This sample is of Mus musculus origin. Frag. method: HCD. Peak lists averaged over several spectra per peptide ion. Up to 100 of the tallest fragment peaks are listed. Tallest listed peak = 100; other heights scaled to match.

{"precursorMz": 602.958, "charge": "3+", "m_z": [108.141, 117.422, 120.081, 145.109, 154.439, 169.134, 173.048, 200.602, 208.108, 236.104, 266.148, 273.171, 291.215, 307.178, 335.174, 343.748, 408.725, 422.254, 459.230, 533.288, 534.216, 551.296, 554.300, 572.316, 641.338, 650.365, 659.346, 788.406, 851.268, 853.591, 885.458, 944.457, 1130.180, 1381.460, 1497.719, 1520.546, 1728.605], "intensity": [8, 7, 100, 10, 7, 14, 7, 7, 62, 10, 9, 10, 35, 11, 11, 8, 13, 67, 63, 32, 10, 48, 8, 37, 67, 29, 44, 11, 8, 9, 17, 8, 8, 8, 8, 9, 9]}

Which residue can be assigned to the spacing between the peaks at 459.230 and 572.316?
The two peaks differ by 113.086; this matches leucine or isoleucine (L/I), residue mass 113.084.

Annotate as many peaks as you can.
F immonium: 120.081
cleaved tag: 145.109
b1: 273.171
y1: 291.215
y6-H3PO4++: 408.725
y2: 422.254
b3: 459.230
y3-H2O: 533.288
y3: 551.296
b4-H2O: 554.300
b4: 572.316
b5-H2O: 641.338
y4: 650.365
b5: 659.346
b6-H2O: 788.406

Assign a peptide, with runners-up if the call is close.
1. [iTRAQ4plex]-QADLSFSS[Phospho]PVEMK[iTRAQ4plex] (0.95)

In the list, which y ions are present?
y1, y2, y3 and y4.

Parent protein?
Heterogeneous nuclear ribonucleoproteins C1/C2 (Hnrnpc, Q9Z204), residues 225 to 237.

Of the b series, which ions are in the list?
b1, b3, b4 and b5.